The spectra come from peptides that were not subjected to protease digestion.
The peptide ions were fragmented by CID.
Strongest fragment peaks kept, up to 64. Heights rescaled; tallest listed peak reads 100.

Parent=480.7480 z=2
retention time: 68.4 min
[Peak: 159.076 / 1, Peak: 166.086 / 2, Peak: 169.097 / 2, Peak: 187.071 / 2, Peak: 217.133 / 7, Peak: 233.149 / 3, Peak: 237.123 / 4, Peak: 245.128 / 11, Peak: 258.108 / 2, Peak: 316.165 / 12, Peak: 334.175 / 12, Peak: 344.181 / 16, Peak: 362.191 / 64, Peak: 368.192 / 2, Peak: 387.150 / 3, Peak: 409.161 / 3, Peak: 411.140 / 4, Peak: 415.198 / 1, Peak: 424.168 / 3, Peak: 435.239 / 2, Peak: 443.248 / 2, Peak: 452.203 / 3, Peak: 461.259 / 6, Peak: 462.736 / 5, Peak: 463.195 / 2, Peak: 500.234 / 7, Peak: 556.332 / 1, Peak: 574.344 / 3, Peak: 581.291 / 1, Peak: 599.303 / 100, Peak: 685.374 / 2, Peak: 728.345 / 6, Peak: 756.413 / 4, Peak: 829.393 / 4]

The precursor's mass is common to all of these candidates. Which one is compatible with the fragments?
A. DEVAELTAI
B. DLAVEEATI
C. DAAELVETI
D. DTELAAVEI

Select C (DAAELVETI). Ion types: b and y; matched: 1 for A, 3 for B, 11 for C and 1 for D.

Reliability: 99%
Fragment matches:
a2 159.076
b2 187.071
y2 233.149
b3 258.108
y3-H2O 344.181
y3 362.191
b4 387.150
y4-H2O 443.248
y4 461.259
b5 500.234
y5-H2O 556.332
y5 574.344
b6-H2O 581.291
b6 599.303
y6-H2O 685.374
b7 728.345
y7-H2O 756.413
b8 829.393